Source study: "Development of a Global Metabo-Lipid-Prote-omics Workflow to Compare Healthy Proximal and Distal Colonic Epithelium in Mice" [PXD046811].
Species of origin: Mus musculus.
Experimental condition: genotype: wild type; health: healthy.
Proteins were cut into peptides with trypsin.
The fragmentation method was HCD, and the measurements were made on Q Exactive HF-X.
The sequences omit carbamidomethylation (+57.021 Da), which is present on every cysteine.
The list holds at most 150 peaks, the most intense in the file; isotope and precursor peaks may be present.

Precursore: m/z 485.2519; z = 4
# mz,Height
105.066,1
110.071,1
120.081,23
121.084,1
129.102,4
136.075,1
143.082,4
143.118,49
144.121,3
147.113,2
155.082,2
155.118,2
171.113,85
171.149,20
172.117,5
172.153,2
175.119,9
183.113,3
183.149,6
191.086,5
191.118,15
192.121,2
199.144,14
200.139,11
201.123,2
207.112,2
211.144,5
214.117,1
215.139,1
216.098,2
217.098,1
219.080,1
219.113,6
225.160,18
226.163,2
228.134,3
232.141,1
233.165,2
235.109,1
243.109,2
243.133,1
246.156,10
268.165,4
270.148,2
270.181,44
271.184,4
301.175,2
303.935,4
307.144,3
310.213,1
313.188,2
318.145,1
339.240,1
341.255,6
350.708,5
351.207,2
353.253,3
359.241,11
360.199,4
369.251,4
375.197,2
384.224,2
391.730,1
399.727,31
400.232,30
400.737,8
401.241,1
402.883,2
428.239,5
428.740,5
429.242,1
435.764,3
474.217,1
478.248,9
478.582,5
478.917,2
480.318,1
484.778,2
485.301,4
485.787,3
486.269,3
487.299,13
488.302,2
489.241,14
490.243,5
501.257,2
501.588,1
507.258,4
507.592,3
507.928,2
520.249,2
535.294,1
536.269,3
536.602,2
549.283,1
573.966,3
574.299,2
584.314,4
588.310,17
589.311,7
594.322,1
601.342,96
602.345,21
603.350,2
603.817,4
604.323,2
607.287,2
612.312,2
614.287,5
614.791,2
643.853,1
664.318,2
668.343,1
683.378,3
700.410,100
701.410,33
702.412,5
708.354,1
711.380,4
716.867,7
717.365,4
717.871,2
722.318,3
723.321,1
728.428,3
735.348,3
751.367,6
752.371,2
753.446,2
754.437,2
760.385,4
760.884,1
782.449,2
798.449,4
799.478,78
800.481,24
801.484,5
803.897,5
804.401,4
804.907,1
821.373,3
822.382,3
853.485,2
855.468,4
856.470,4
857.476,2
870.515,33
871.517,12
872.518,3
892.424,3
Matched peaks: 147.113 y1, 375.197 y4, 489.241 y5, 428.239 y8(2+), 535.294 y10(2+), 603.817 y11(2+), 402.883 y11(3+), 668.343 y12(2+), 716.867 y13(2+), 478.248 y13(3+), 760.385 y14(2+), 507.258 y14(3+), 803.897 y15(2+), 536.269 y15(3+), 573.966 y16(3+), 219.113 b2, 129.102 y1-H2O, 708.354 y13-NH3(2+), 191.118 a2, 110.071 immonium H, 120.081 immonium F, 121.084 immonium F+i, 192.121 a2+i, 428.740 y8(2+)+i, 429.242 y8(2+)+2i, 478.582 y13(3+)+i, 478.917 y13(3+)+2i, 490.243 y5+i, 507.592 y14(3+)+i, 507.928 y14(3+)+2i, 536.602 y15(3+)+i, 574.299 y16(3+)+i, 604.323 y11(2+)+i, 717.365 y13(2+)+i, 717.871 y13(2+)+2i, 760.884 y14(2+)+i, 804.401 y15(2+)+i, 804.907 y15(2+)+2i
Best match: AFLSSPEHVN(+0.98)RPINGNGK (85%) or something unlisted (15%)
Precursor error: +1.5 ppm
Intensity explained: 14%
Cleavages seen: 11 of 17
Observed mass: 1936.978 Da
Stretches of unproven order: A1-F2, V9-N10, R11-I13, G15-G17